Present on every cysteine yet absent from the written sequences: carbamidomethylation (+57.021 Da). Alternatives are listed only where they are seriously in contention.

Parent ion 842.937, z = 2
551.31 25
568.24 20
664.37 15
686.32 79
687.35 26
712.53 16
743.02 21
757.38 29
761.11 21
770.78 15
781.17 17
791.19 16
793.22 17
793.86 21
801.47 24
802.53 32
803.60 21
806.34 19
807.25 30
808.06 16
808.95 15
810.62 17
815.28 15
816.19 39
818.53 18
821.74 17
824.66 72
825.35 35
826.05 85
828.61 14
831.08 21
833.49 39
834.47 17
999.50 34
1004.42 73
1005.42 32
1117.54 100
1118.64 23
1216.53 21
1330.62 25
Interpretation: IGAINVICSAPEVADR (fairly confident, 90%)
Chemical formula: C71H121N21O24S; Calculated mass: 1683.8614 Da; Order taken from the database: I1-I4, C8-S9, P11-R16
Peak annotations:
551.31 25 b6-NH3
568.24 20 b6
664.37 15 b7-NH3
686.32 79 y6
687.35 26 y6 13C
712.53 16 n/a
743.02 21 n/a
757.38 29 y7
761.11 21 n/a
770.78 15 n/a
781.17 17 n/a
791.19 16 n/a
793.22 17 n/a
793.86 21 n/a
801.47 24 n/a
802.53 32 n/a
803.60 21 n/a
806.34 19 n/a
807.25 30 n/a
808.06 16 n/a
808.95 15 n/a
810.62 17 n/a
815.28 15 n/a
816.19 39 n/a
818.53 18 n/a
821.74 17 n/a
824.66 72 n/a
825.35 35 n/a
826.05 85 n/a
828.61 14 n/a
831.08 21 n/a
833.49 39 p-H2O^2
834.47 17 n/a
999.50 34 b10
1004.42 73 y9
1005.42 32 y9 13C
1117.54 100 y10
1118.64 23 y10 13C
1216.53 21 y11
1330.62 25 y12

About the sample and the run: Digested with trypsin. The fragmentation method was CID. Fragment m/z values are accurate only to about 0.5.